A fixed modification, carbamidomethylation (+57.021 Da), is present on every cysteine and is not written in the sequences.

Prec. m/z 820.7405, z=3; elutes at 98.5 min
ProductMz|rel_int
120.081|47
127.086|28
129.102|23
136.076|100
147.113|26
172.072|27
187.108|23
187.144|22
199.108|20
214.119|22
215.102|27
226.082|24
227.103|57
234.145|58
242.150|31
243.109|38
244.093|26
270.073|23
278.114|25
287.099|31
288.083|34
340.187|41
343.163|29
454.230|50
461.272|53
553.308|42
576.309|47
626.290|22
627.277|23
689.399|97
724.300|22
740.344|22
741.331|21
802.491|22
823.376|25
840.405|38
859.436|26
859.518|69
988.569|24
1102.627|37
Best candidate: NGDPELNVIQNYNEGIIDNLSK picked at isotope +1 (prob. 85%)
Chemical formula: C105H167N29O39; Calculated monoisotopic mass: 2458.1976 Da; Bonds covered: 5 of 21; From protein: Steroid 17-alpha-hydroxylase/17,20 lyase (CYP17A1, P05093); Location: 190-211; Taxon: Homo sapiens; Neutral mass: 2459.200 Da (M+1 peak)
Peak annotations: 136.076 [immonium Y], 234.145 [y2], 461.272 [y4], 454.230 [PELN internal], 340.187 [PEL internal], 287.099 [b3], 343.163 [IDN internal], 172.072 [b2], 147.113 [y1], 270.073 [b3-NH3], 129.102 [y1-H2O]

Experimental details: The sample comes from Homo sapiens. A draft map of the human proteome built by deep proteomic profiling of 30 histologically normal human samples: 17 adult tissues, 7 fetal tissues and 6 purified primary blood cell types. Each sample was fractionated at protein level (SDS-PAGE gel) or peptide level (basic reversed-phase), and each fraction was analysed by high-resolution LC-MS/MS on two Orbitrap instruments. Sample details: clinical group: histologically normal; time: adult; material: adrenal gland; extract: SDS-PAGE gel protein fractionation; method: gel fractionation, LTQ Orbitrap Elite; fraction: 14. Cleavage enzyme: trypsin. Fragmentation = HCD.